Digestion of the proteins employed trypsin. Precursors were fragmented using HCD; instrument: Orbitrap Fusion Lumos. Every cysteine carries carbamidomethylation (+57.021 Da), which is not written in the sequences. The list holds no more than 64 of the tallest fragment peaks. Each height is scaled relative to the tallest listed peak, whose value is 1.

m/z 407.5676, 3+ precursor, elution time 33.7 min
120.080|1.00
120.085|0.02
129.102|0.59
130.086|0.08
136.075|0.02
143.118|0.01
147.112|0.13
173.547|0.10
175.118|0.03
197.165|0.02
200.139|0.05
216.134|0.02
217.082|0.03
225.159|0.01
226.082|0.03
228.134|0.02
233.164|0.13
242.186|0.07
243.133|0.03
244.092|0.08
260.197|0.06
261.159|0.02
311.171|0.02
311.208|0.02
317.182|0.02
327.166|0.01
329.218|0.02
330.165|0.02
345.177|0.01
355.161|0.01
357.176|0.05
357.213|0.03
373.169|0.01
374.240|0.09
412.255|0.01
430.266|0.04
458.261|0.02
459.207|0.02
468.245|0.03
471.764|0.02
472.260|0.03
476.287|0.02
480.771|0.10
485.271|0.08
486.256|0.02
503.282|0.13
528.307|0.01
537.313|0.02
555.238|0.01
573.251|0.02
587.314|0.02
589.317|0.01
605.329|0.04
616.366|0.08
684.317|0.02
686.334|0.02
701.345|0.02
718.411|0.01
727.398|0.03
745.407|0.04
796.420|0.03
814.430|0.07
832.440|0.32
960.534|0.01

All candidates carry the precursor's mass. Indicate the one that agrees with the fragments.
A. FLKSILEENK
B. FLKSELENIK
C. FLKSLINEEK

B, namely FLKSELENIK.

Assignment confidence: firm, 99%
Ion assignments: 120.080 is immonium F; 129.102 is y1-H2O; 832.440 is y7; 503.282 is y4; 147.112 is y1; 233.164 is a2; 480.771 is y8^2; 374.240 is y3; 130.086 is y1-NH3; 244.092 is int EN; 485.271 is y4-H2O; 616.366 is y5; 242.186 is y2-H2O; 814.430 is y7-H2O; 260.197 is y2; 357.176 is int LEN; 200.139 is int NI-CO; 605.329 is b5; 745.407 is y6; 357.213 is y3-NH3; 226.082 is int EN-H2O; 472.260 is y8-NH3^2; 217.082 is int SE; 243.133 is int EL; 727.398 is y6-H2O; 537.313 is y9^2; 587.314 is b5-H2O; 458.261 is int LKSE; 330.165 is int SEL; 329.218 is int LKS; 261.159 is b2; 486.256 is y4-NH3; 311.208 is int LKS-H2O; 471.764 is y8-H2O^2; 476.287 is b4; 459.207 is int SELE; 228.134 is int NI; 216.134 is int KS; 345.177 is int KSE; 327.166 is int KSE-H2O; 528.307 is y9-H2O^2; 718.411 is b6; 960.534 is y8